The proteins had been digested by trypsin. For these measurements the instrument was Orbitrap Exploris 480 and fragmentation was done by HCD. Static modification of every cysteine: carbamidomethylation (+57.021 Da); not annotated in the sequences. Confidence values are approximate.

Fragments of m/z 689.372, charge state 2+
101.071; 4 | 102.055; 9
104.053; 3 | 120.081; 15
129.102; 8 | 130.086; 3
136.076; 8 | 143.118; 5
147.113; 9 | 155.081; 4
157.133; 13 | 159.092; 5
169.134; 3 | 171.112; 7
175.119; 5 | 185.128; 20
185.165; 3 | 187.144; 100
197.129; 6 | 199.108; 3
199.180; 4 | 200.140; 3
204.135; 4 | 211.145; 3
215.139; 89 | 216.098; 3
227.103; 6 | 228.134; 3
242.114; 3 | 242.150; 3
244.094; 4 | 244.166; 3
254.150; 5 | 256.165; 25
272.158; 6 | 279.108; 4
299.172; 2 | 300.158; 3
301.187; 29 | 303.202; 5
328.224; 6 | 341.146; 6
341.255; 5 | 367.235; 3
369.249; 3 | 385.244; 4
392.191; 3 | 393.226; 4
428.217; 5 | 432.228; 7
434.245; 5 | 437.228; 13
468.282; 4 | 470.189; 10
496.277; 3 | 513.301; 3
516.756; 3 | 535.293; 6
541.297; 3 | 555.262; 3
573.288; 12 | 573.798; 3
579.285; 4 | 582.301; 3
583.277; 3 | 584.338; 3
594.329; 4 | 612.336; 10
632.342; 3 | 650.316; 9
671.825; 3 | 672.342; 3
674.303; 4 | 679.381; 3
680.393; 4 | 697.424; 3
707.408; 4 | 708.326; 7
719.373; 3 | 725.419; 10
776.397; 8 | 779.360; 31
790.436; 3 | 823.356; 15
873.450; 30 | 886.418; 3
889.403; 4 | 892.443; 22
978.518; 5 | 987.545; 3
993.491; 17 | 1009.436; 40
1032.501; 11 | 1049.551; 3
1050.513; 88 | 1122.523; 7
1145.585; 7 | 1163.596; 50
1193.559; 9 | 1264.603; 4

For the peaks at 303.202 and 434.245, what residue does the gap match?
The residue mass of methionine (M) is 131.040, which matches the gap of 131.043.

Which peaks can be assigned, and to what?
y1 +K 147.113; y3 +GV 303.202; y4 +M 434.245; y5 +T 535.293; y6 +D 650.316; y7 +E 779.360; y8 +I 892.443; y9 +T 993.491; y10 +G 1050.513; y11 +I 1163.596; y11 2+ 582.301; b2 +TL 215.139; b3 +I 328.224; b4 +G 385.244; y1-H2O 129.102; y1-NH3 130.086; y10-H2O 1032.501; y10-H2O 2+ 516.756; y11-H2O 1145.585; b2-H2O 197.129; b4-H2O 367.235; b5-H2O 468.282; a2 187.144; IG-CO internal 143.118; IG internal 171.112; IGT-H2O internal 254.150; IGT internal 272.158; Imm-E 102.055; Imm-M 104.053

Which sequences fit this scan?
TLIGTIEDTMGVK
How sure: 99%
Other possibilities: none
Another precursor seems to contribute: AGLGELALPENEPGSSIMPGK [z=3] - y2 204.135; b3 242.150; b4 299.172; y3 301.187; y4 432.228; b6 541.297; b7 612.336; y6 632.342; y7 719.373; b8 725.419; y8 776.397; y9 873.450